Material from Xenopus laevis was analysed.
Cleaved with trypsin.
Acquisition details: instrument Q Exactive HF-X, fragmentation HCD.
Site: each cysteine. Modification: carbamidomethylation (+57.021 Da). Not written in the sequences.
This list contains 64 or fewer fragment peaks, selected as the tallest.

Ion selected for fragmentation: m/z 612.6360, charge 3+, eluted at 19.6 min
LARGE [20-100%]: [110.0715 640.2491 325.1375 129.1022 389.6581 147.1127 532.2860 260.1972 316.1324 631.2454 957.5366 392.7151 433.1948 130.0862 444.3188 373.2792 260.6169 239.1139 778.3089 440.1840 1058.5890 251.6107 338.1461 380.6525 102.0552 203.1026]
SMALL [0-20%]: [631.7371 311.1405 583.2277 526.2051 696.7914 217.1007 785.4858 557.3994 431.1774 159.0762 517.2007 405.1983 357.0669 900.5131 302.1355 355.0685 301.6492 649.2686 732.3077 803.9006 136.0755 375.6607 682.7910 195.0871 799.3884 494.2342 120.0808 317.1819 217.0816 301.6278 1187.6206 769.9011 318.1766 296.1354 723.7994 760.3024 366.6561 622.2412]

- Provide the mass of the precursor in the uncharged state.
  That works out to 1834.886 Da: (m/z − 1.00728) × 3.

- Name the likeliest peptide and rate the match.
  HTGHSEETGDNNLALLK
Confidence: almost certain
Other possibilities: n/a

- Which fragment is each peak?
  - 102.0552: imm E
- 110.0715: imm H
- 129.1022: y1-H2O+
- 130.0862: y1-NH3+
- 147.1127: y1+
- 159.0762: int(TG)
- 195.0871: int(GH)
- 217.0816: int(SE)
- 217.1007: b4++
- 239.1139: b2+
- 251.6107: b5-H2O++
- 260.1972: y2+
- 260.6169: b5++
- 296.1354: b3+
- 316.1324: b6-H2O++
- 325.1375: b6++
- 373.2792: y3+
- 380.6525: b7-H2O++
- 389.6581: b7++
- 405.1983: a4+
- 431.1774: b8-H2O++
- 433.1948: b4+
- 440.1840: b8++
- 444.3188: y4+
- 517.2007: b10-H2O++
- 526.2051: b10++
- 557.3994: y5+
- 583.2277: b11++
- 631.2454: b12-H2O++
- 631.7371: b12-NH3++
- 640.2491: b12++
- 649.2686: b6+
- 696.7914: b13++
- 723.7994: b14-NH3++
- 732.3077: b14++
- 760.3024: b7-H2O+
- 778.3089: b7+
- 785.4858: y7+
- 799.3884: y15++
- 900.5131: y8+
- 957.5366: y9+
- 1058.5890: y10+
- 1187.6206: y11+